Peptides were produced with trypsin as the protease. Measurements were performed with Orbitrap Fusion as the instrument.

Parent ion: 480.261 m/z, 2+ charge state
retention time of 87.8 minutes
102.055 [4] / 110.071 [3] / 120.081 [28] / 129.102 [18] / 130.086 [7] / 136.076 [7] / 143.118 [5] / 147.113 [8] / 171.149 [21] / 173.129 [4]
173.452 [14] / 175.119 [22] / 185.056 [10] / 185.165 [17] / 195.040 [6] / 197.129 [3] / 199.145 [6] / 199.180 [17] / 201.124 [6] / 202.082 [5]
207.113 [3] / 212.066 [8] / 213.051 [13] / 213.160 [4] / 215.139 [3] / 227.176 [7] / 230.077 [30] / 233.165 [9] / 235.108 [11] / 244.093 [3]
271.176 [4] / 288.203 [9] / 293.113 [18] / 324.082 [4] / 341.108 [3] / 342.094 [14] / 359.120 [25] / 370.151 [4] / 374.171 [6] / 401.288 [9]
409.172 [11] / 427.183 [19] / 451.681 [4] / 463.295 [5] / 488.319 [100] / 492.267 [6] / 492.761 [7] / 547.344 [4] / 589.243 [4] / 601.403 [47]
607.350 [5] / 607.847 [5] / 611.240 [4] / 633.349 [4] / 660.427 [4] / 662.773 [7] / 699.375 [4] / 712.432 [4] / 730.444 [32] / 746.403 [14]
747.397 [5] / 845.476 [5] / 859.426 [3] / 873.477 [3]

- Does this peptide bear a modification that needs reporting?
  Nope.

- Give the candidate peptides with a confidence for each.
  1) DNEISLLR: 99%

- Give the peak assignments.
  488.319 (y4), 601.403 (y5), 730.444 (y6), 230.077 (b2), 359.120 (b3), 175.119 (y1), 199.180 (int(LL-CO)), 342.094 (b3-NH3), 213.051 (b2-NH3), 288.203 (y2), 401.288 (y3), 212.066 (b2-H2O), 227.176 (int(LL)), 201.124 (int(IS)), 202.082 (a2), 271.176 (y2-NH3), 712.432 (y6-H2O), 102.055 (imm(E)), 173.129 (int(IS-CO)), 244.093 (int(NE)), 341.108 (b3-H2O)

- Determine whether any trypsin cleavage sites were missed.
  Missed cleavages: none.

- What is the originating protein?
  Leucyl aminopeptidase (ABID13_003020, A0A3E2VNR7, Enterocloster citroniae), residues 638 to 645 (not unique: other genes encoding it, 1).

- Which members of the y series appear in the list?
  y1, y2, y3, y4, y5 and y6.